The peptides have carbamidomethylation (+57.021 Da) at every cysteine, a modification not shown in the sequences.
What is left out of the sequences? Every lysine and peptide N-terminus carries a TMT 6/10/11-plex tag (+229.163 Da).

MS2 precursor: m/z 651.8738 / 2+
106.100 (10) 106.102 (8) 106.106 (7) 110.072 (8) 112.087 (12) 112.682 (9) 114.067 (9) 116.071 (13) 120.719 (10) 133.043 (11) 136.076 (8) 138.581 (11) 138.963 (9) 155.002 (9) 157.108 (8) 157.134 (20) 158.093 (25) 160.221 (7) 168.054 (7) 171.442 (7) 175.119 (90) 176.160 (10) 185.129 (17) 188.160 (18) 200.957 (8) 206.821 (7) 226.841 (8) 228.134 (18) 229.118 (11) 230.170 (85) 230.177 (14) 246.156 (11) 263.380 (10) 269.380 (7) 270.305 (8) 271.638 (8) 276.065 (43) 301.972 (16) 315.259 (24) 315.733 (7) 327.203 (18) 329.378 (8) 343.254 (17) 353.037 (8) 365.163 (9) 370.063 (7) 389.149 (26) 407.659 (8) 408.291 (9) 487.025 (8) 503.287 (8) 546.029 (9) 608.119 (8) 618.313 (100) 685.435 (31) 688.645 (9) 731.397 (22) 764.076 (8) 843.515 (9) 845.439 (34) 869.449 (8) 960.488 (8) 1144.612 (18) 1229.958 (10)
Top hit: ICDINVLAR [0.99]
PTMs: only the fixed ones
Elemental formula: C53[13C]4H100N15[15N]O16S
Mass error: +0.2 ppm
Order not fixed by the main ion series: V6-L7
Annotation: 175.119 (y1+) | 246.156 (y2+) | 685.435 (y6+) | 960.488 (y8+) | 343.254 (b1+) | 503.287 (b2+) | 618.313 (b3+) | 731.397 (b4+) | 845.439 (b5+) | 157.108 (y1-H2O+) | 158.093 (y1-NH3+) | 315.259 (a1+) | 327.203 (internal-INV) | 389.149 (internal-CDI) | 112.087 (immonium R-NH3) | 133.043 (immonium C(cam)) | 230.170 (whole tag)

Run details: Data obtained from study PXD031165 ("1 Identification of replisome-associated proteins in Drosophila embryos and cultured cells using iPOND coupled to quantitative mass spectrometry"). The biological source of the sample is Drosophila melanogaster. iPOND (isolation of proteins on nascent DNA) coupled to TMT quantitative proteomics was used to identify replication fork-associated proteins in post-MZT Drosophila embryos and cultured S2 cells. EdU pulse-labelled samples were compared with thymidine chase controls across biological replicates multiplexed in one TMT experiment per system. Digestion was done with trypsin. Method used for fragmentation: HCD.